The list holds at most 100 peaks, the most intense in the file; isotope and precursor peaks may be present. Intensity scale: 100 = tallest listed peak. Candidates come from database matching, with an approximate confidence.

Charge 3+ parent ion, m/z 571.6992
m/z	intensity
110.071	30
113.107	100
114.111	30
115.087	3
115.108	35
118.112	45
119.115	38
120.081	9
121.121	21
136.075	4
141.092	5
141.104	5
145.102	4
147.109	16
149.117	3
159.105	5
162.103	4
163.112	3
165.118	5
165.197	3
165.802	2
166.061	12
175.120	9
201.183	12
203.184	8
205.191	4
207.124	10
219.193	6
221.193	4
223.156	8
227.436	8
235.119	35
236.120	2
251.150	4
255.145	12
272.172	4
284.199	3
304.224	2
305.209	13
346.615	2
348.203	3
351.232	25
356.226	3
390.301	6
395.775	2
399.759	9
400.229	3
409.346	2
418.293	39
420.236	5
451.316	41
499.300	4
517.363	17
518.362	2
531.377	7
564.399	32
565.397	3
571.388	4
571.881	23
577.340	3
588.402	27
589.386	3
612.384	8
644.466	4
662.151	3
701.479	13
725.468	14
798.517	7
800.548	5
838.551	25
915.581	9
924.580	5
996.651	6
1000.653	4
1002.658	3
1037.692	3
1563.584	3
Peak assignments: 451.316 is y1, 564.399 is y2, 351.232 is y3^2+, 798.517 is y4, 399.759 is y4^2+, 418.293 is b1, 517.363 is b2, 588.402 is b3, 701.479 is b4, 800.548 is b5, 915.581 is b6, 390.301 is a1, 207.124 is int. PH-CO, 223.156 is int. HI-CO, 235.119 is int. PH, 251.150 is int. HI, 348.203 is int. PHI, 110.071 is imm H, 305.209 is cleaved tag, 113.107 is reporter, 114.111 is reporter, 115.108 is reporter, 118.112 is reporter, 119.115 is reporter, 121.121 is reporter, 236.120 is int. PH M+1, 518.362 is b2 M+1, 565.397 is y2 M+1
Best hit: [iTRAQ8plex]-LVAIVDPHIK[iTRAQ8plex] (confidence 99%)
PTMs: an iTRAQ 8-plex tag on the N-terminus and an iTRAQ 8-plex tag on K10; Mass error: -3.0 ppm; Cleavages seen: 9 of 9; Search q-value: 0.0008
Probably co-isolated: [iTRAQ8plex]-LLLVGAPR (2+, m/z 571.88): 175.120 is y1, 272.172 is y2, 400.229 is y4, 531.377 is b2, 612.384 is y6, 644.466 is b3, 725.468 is y7

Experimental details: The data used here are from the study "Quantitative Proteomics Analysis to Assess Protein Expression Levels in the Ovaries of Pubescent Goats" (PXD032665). Derived from Capra hircus. Ovarian proteins extracted, trypsin digested, iTRAQ labelled and pooled; Easy-nLC 1200 C18 nano-LC (60 min gradient) coupled to Orbitrap Exploris 480, nano-ESI positive, data-dependent acquisition with HCD. The sample: strain: Anhui white goat; material: ovary; itraq mix: prepubertal and pubertal ovaries. Proteins were subjected to digestion with trypsin.